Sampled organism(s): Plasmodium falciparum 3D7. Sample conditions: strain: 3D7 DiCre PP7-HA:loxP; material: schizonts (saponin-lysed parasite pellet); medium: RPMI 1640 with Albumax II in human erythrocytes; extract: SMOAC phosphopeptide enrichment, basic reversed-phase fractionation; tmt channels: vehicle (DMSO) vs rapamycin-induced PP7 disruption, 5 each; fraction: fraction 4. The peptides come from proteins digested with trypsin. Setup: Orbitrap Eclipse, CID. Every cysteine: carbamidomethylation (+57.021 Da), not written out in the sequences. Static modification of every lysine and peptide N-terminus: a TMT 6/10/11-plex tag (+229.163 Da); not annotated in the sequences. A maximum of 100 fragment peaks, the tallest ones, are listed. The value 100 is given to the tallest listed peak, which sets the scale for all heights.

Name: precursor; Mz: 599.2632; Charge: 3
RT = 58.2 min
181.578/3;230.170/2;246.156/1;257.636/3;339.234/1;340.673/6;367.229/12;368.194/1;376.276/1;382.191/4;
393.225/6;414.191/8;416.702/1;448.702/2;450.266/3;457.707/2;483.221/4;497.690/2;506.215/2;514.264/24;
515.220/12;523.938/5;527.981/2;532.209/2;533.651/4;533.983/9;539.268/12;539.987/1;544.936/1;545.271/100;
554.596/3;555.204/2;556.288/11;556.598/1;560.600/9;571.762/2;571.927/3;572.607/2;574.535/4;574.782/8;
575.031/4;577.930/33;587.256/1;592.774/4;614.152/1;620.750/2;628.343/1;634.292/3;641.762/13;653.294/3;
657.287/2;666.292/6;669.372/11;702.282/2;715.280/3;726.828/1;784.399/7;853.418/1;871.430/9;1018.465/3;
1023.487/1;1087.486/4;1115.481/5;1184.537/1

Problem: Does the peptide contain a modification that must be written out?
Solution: Yes. What should be reported: oxidation on M2, phosphorylation on S4 and oxidation on M5.

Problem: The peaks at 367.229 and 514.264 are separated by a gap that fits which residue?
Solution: gap=147.035; residue=methionine (M) with oxidation; residue mass=147.035

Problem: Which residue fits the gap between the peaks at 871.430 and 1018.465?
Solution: The separation is 147.035, consistent with methionine (M) with oxidation at residue mass 147.035.

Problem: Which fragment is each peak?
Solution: {"y2": 246.16, "y3": 393.23, "y4": 556.29, "y5": 669.37, "y6": 784.40, "y7": 871.43, "y8": 1018.47, "y10^2": 641.76, "y11^2": 715.28, "b1": 367.23, "b2": 514.26, "b2^2": 257.64, "b8^2": 620.75, "b9^2": 702.28, "y7-H2O": 853.42, "y9-H3PO4": 1087.49, "y10-H3PO4": 1184.54, "y10-H3PO4^2": 592.77, "y11-H3PO4^2": 666.29, "b2-CH4SO": 450.27, "b4-H3PO4^2": 340.67, "b5-H3PO4^2": 414.19, "b6-H3PO4^2": 457.71, "b6-H2O^2": 497.69, "b7-H3PO4^2": 515.22, "b7-H2O^2": 555.20, "b8-H3PO4^2": 571.76, "b9-H3PO4^2": 653.29, "b10-H3PO4^2": 726.83, "a1": 339.23, "parent-CH4SO^3": 577.93, "int(PS[Phospho]M[Oxidation]SD)": 614.15, "whole tag": 230.17}

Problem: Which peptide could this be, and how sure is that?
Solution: {"HM[Oxidation]PS[Phospho]M[Oxidation]SDLYFAR": "almost certain, 99%"}